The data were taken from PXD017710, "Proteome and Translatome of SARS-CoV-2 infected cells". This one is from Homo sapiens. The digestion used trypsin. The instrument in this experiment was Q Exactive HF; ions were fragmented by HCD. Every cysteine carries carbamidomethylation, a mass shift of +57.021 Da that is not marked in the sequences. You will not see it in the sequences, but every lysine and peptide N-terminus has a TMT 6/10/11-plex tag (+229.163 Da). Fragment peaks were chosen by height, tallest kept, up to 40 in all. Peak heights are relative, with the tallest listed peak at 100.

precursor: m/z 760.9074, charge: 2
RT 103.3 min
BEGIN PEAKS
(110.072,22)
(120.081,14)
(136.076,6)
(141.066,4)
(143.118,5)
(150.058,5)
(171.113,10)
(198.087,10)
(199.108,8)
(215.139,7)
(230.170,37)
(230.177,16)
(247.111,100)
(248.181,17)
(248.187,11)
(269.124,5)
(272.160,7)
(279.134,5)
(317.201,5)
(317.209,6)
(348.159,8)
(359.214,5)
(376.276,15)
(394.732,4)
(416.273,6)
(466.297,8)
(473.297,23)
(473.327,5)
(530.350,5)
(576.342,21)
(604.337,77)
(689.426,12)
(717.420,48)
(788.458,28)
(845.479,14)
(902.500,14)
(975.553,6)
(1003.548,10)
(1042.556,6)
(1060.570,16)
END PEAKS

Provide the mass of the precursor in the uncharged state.
1519.800 Da, the result of (m/z minus 1.00728) times 2.

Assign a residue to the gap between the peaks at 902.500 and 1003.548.
Spacing 101.048 -> threonine (T), residue mass 101.048.

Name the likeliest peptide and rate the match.
SVGMIAGGTGITPM
Confidence: 0.99

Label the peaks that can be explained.
247.111: y2
604.337: b4
717.420: b5
230.170: cleaved tag
788.458: b6
473.297: b3
576.342: a4
1060.570: b10
902.500: b8
845.479: b7
689.426: a5
171.113: internal GI
1003.548: b9
348.159: y3
199.108: internal TP
215.139: internal IT
272.160: internal TGI
416.273: b2
1042.556: b10-H2O
975.553: a9
150.058: y1
143.118: internal GI-CO
317.201: b1